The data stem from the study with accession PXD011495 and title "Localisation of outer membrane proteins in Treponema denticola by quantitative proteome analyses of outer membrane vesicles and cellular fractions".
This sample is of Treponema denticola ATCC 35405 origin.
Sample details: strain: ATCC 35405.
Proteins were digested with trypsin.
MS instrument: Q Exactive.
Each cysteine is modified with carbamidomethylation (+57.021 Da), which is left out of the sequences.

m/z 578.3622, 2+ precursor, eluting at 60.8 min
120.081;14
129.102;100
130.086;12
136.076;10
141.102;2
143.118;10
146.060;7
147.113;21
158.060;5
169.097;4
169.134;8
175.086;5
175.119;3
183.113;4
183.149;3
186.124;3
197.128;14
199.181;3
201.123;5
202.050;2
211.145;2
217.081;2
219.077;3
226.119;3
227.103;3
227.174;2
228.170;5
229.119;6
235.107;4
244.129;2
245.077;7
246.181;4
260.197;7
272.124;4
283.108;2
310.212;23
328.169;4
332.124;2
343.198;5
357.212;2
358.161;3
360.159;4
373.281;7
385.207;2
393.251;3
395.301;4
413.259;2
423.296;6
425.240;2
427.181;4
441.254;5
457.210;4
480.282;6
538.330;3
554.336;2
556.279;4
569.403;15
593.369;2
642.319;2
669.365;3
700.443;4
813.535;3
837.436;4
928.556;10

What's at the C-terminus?
K, that is, lysine.

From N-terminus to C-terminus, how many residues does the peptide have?
Number of residues: 10.

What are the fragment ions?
{"129.102": "y1-H2O", "130.086": "y1-NH3", "147.113": "y1", "211.145": "b2-NH3", "228.170": "b2", "260.197": "y2", "310.212": "internal PVL", "328.169": "internal MPV", "343.198": "b3", "357.212": "internal KDI", "360.159": "internal DIM", "373.281": "y3", "423.296": "internal PVLI", "441.254": "internal IMPV", "457.210": "internal DIMP", "569.403": "y5", "700.443": "y6", "813.535": "y7", "928.556": "y8"}

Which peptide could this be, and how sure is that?
VKDIMPVLIK - secure

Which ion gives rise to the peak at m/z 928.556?
m/z 928.556, ion y8, the last 8 residues (DIMPVLIK), charge 1+.

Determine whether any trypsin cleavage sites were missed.
1; cleavage was missed after K2.

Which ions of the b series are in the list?
b2 and b3.